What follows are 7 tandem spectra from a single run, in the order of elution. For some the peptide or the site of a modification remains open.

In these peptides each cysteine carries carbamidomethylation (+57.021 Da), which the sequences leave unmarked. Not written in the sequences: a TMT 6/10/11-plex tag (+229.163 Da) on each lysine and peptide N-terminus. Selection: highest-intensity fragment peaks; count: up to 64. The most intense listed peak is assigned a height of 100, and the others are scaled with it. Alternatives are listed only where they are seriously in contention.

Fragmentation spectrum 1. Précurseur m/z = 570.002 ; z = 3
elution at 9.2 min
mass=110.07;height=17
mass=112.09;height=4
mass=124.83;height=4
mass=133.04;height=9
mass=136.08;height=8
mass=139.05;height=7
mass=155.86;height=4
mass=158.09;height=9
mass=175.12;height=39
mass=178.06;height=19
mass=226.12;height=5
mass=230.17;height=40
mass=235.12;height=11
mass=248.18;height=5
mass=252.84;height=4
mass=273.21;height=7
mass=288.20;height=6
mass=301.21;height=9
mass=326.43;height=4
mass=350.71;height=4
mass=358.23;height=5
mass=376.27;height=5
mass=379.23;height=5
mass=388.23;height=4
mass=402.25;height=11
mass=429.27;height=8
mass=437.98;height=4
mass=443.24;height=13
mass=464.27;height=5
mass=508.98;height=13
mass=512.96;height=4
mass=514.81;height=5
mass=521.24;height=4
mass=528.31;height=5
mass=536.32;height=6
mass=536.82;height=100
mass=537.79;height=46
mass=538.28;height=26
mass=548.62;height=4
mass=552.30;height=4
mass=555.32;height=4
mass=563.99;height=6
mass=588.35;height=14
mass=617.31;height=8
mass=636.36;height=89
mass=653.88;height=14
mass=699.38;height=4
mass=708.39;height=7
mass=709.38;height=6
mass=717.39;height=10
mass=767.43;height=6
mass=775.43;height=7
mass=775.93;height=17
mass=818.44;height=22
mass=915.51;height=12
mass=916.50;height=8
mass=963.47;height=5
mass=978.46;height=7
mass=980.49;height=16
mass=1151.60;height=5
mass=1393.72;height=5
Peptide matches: {"ATPTKDPHVQR": 0.45, "other": 0.55}
Identified fragments: [(536.82, "b6^2+"), (636.36, "y5"), (230.17, "whole tag"), (175.12, "y1"), (110.07, "H immonium"), (653.88, "b8^2+"), (402.25, "b2"), (235.12, "internal PH"), (301.21, "b1"), (158.09, "y1-NH3"), (273.21, "a1"), (563.99, "precursor-H2O^3+"), (528.31, "b6-NH3^2+"), (112.09, "R-NH3 immonium")]

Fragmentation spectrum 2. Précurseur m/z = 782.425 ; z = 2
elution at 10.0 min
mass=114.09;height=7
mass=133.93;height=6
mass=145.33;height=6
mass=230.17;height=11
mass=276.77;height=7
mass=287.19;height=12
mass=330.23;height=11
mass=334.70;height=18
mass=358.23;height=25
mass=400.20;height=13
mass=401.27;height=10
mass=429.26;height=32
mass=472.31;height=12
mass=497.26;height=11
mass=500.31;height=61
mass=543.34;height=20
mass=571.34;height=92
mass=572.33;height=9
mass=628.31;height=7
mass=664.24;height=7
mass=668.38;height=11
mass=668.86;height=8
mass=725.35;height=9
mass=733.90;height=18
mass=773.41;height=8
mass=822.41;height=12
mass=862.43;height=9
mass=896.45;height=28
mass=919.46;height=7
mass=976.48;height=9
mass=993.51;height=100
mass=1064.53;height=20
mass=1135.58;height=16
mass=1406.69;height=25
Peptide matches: not identified

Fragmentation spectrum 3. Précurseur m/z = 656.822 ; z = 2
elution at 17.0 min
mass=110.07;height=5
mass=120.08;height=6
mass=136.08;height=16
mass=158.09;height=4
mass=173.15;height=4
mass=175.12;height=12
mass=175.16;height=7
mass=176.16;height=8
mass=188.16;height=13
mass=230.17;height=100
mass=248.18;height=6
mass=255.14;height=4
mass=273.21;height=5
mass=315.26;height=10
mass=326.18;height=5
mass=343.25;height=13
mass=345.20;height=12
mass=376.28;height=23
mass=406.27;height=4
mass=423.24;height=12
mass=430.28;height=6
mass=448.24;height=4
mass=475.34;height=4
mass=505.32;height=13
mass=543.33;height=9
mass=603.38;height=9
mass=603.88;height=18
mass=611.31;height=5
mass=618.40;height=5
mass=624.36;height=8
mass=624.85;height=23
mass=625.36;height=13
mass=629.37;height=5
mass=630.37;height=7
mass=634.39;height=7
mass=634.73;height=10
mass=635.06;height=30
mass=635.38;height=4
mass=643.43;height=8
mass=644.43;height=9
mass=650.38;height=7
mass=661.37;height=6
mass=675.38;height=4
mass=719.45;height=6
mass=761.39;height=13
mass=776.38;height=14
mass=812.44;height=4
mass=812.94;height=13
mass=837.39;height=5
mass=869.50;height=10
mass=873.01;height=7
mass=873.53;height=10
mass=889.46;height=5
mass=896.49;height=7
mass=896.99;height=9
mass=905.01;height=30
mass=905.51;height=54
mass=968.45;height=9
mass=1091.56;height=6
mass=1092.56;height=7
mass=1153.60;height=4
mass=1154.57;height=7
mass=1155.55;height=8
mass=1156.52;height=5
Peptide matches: {"DMPETSFTR": 0.50, "other": 0.50}
Identified fragments: [(230.17, "whole tag"), (175.12, "y1"), (345.20, "b1"), (423.24, "y3"), (968.45, "y8"), (120.08, "F immonium"), (611.31, "y5"), (158.09, "y1-NH3"), (448.24, "a2")]

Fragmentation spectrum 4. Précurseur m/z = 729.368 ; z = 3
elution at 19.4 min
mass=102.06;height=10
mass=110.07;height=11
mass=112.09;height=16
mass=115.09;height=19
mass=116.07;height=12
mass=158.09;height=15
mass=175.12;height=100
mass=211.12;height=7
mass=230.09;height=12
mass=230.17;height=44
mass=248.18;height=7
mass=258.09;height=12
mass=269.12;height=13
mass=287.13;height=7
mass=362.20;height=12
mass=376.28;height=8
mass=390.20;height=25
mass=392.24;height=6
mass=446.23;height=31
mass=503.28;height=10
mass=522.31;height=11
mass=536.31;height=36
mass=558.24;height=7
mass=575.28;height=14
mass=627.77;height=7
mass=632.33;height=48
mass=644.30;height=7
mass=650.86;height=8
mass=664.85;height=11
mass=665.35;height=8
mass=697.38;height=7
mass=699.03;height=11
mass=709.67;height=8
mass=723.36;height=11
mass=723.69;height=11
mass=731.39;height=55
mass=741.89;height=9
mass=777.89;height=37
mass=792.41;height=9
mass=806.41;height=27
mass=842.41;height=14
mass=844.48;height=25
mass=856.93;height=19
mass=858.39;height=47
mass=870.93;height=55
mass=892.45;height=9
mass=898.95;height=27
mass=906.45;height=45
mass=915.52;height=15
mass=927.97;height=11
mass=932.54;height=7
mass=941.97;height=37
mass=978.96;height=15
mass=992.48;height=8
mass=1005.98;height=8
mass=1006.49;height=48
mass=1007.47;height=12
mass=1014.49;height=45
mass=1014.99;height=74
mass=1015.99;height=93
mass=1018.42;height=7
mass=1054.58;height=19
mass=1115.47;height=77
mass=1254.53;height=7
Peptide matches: none found

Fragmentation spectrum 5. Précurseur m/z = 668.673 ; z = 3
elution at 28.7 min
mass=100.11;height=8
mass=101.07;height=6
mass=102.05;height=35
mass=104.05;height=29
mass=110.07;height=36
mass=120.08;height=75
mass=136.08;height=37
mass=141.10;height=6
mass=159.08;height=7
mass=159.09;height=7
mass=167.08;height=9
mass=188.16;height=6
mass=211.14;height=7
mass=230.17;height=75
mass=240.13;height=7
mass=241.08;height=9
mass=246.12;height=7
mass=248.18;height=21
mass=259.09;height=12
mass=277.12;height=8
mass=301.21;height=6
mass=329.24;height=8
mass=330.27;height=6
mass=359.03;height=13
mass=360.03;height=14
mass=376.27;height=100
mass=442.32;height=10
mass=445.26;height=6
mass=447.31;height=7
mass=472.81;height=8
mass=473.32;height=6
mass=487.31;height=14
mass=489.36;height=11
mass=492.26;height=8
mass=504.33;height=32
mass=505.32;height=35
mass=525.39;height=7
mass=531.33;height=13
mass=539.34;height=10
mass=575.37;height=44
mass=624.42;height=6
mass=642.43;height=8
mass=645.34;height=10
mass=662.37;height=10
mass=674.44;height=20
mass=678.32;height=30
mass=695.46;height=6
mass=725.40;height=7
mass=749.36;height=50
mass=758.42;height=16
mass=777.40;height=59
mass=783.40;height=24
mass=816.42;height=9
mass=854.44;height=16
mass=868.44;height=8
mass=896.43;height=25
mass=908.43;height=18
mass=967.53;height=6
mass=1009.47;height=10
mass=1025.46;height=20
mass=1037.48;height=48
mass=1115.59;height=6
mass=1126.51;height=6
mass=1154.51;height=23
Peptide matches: {"STLMDMEIADYEK": 0.99}
PTMs: only the fixed ones
Chemical formula: C81[13C]8H144N16[15N]2O29S2
Identified fragments: [(376.27, "y1"), (230.17, "whole tag"), (777.40, "b5"), (1037.48, "b7"), (136.08, "Y immonium"), (102.05, "E immonium"), (505.32, "y2"), (104.05, "M immonium"), (783.40, "y4"), (908.43, "b6"), (854.44, "y5"), (487.31, "y2-H2O"), (531.33, "b3"), (662.37, "b4"), (967.53, "y6")]

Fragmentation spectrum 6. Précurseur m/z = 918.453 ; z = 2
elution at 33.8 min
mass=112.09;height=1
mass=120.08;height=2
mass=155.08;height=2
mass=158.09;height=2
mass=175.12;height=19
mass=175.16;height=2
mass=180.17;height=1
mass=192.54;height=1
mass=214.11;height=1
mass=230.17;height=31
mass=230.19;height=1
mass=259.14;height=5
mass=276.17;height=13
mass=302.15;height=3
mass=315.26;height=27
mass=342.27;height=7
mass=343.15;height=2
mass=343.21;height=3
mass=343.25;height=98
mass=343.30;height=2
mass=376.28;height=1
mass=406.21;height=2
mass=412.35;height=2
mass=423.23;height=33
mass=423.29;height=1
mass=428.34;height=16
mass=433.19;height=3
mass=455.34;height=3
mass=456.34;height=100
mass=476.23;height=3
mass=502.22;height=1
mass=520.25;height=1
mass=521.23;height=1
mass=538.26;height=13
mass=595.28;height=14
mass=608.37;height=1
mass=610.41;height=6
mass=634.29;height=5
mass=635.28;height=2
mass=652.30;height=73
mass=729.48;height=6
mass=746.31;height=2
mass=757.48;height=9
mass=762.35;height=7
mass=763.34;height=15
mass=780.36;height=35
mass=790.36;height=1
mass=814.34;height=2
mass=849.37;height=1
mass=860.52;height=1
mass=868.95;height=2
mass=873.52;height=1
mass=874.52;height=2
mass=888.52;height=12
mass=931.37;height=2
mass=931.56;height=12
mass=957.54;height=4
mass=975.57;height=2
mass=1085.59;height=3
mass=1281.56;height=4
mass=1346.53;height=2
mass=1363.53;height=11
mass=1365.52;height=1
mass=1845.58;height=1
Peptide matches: none found

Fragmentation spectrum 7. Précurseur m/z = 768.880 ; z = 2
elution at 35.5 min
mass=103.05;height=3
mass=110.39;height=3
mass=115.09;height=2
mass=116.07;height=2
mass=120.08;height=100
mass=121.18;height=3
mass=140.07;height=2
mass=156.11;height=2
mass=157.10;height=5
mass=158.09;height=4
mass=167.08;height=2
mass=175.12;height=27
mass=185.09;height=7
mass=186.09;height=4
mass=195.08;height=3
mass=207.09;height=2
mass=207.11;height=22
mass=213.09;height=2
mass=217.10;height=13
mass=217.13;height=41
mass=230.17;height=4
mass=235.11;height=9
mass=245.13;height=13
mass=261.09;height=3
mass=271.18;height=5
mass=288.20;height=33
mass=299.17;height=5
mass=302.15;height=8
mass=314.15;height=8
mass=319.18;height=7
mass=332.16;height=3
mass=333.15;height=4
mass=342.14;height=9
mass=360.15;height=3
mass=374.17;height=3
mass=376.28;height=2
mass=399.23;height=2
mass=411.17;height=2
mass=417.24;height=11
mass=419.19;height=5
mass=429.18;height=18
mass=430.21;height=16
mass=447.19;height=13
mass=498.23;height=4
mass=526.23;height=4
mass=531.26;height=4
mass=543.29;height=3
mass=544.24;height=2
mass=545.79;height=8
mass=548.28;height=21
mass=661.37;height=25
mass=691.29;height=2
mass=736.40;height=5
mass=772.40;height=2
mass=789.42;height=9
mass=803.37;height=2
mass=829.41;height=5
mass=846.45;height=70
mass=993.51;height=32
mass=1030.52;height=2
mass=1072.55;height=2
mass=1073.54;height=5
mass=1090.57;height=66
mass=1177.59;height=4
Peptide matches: not identified

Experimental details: The sample originates from Gallus gallus. The study examines how reticuloendotheliosis virus infection changes the proteome of the chicken bursa of Fabricius over time. Uninfected control chickens were compared with chickens 7, 14, 21 and 28 days after intraperitoneal infection, three chickens per group, using TMT labelling with all groups pooled in each multiplexed set. Bursa ground in liquid nitrogen, TCA/acetone precipitation, SDS lysis, trypsin digestion, TMT labelling and pooling, high-pH reversed-phase fractionation into 6 fractions; nanoLC (EASY-nLC 1000) Q Exactive Plus DDA. The protease here was trypsin. Fragmentation was carried out by HCD, with Q Exactive Plus as the instrument.